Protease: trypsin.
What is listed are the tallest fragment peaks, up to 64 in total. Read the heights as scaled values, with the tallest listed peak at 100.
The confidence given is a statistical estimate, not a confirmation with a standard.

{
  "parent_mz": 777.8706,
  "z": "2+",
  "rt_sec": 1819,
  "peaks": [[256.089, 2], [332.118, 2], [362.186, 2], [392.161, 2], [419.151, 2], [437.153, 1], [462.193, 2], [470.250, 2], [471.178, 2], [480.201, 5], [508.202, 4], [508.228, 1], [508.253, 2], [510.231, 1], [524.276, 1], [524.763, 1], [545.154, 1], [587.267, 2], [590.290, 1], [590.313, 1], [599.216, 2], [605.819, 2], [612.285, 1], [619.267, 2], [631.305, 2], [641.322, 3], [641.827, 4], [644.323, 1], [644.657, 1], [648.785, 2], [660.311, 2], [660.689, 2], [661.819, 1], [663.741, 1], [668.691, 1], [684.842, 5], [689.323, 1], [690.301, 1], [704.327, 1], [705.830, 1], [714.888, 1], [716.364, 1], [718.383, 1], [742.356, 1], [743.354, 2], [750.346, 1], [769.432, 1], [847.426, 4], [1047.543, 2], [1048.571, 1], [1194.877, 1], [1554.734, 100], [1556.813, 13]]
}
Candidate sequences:
1. ADSYASIEKDAWAK (confidence 90%)
Chemical formula: C69H103N17O24
Theoretical neutral mass: 1553.7362 Da
Precursor mass error: -6.1 ppm
Cleavage: one end was not made by the enzyme
Residues the ladder does not order: Y4-A5, S6-I7, D10-K14
Annotation:
- b3-H2O+, 256.089
- b4-H2O+, 419.151
- b5+, 508.202
- y9++, 524.276
- y5+, 590.290
- y11++, 641.322
- y11++ 13C, 641.827
- y12++, 684.842
- b7-H2O+, 690.301
- y6+, 718.383
- y13++, 742.356
- y7+, 847.426
- y9+, 1047.543
- precursor+, 1554.734